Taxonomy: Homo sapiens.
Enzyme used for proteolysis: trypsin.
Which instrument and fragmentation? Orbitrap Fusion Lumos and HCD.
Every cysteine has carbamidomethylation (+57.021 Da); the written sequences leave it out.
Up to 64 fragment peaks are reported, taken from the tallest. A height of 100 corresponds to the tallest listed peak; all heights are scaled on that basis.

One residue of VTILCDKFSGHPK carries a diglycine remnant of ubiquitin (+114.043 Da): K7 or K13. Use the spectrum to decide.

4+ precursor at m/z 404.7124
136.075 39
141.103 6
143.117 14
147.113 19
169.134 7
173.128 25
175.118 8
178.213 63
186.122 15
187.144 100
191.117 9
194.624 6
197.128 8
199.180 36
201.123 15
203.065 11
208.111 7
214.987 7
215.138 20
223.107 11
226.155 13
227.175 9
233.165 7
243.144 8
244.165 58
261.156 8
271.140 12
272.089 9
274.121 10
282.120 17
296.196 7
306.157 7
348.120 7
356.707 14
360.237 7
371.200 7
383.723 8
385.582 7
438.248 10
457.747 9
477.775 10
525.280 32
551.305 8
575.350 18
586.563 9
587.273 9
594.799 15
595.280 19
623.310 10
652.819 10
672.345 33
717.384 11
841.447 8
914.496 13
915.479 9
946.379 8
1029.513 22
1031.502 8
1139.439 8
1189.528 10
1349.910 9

On the basis of y2 at 244.165, y5 at 525.280 and y6 at 672.345, the site that fits is K7, not K13. It is on K7, making the peptide VTILCDK(+114.04)FSGHPK.

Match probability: 0.99
Marked peaks:
| m/z | ion |
|---|---|
| 147.11 | y1 |
| 244.17 | y2 |
| 191.12 | y3^2 |
| 438.25 | y4 |
| 525.28 | y5 |
| 672.35 | y6 |
| 914.50 | y7 |
| 457.75 | y7^2 |
| 1029.51 | y8 |
| 1189.53 | y9 |
| 595.28 | y9^2 |
| 201.12 | b2 |
| 226.16 | y2-H2O |
| 296.20 | b3-H2O |
| 173.13 | a2 |
| 282.12 | int. SGH |